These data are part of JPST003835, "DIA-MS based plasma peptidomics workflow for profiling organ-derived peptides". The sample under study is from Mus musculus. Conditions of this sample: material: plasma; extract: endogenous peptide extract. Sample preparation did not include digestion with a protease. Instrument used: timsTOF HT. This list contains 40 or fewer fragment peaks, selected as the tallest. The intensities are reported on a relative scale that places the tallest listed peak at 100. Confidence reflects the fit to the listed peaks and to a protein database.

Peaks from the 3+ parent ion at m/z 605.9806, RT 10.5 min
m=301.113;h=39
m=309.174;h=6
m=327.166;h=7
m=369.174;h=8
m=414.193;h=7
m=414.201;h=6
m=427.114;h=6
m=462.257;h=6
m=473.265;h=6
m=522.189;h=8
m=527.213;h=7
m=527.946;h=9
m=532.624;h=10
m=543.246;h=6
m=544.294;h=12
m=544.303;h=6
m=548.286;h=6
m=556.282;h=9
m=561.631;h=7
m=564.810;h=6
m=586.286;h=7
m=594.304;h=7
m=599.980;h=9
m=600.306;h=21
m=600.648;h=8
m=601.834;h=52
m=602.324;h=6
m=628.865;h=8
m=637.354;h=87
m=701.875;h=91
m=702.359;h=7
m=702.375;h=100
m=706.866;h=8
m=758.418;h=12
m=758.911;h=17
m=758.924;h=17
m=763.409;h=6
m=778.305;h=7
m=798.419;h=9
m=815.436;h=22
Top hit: DANLEAGSLKETRANRA 90%
Modified residues: none; Calculated mass: 1814.9235 Da; Bonds covered: 6 of 16; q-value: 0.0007; Protein match: Fibrillin-1 (Fbn1, Q61554); Position in protein: 26-42; Neutral mass: 1814.920 Da
Identified fragments: 473.265 = y8²⁺; 601.834 = y11²⁺; 637.354 = y12²⁺; 701.875 = y13²⁺; 758.418 = y14²⁺; 815.436 = y15²⁺; 301.113 = b3; 414.201 = b4; 543.246 = b5; 564.810 = y10-NH3²⁺; 599.980 = parent-H2O³⁺; 600.306 = parent-NH3³⁺; 702.375 = y13²⁺+i; 758.924 = y14²⁺+i